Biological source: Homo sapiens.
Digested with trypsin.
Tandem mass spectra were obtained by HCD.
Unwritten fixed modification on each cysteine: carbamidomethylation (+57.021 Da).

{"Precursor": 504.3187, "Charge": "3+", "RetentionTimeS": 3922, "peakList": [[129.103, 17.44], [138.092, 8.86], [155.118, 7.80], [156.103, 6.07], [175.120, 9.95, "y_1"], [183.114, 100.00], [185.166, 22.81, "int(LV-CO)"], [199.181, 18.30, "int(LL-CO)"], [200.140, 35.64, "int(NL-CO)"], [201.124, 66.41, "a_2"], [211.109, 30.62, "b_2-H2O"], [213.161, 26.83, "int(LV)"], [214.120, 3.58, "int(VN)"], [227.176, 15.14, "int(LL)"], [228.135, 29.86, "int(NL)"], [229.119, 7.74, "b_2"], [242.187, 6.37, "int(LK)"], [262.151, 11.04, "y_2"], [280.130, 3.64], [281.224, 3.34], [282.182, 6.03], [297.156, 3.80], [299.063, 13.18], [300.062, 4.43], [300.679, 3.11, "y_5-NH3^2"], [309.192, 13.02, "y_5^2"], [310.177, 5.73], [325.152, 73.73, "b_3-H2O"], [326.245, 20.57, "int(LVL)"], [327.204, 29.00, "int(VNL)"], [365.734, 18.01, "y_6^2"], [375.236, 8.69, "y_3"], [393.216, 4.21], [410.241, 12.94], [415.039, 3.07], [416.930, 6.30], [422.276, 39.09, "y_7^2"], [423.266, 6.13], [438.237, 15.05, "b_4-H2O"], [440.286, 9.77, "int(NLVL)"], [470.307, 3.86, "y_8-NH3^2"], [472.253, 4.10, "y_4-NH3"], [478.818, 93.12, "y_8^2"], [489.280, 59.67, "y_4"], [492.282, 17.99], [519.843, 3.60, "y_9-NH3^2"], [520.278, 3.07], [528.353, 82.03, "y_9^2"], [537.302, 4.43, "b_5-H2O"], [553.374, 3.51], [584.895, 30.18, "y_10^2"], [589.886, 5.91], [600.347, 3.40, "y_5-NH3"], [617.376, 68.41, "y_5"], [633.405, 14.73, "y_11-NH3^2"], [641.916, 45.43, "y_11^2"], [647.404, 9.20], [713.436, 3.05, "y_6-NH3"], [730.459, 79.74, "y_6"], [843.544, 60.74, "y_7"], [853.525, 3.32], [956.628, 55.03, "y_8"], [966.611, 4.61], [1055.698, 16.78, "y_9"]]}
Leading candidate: EVNLVLLLKNLSR
Match confidence: confident, 99%
Error: +6.6 ppm; Matched intensity: 81%; Bond coverage: 11 of 12; Source protein: Protein-glutamine gamma-glutamyltransferase E (TGM3, Q08188); Neutral mass: 1509.934 Da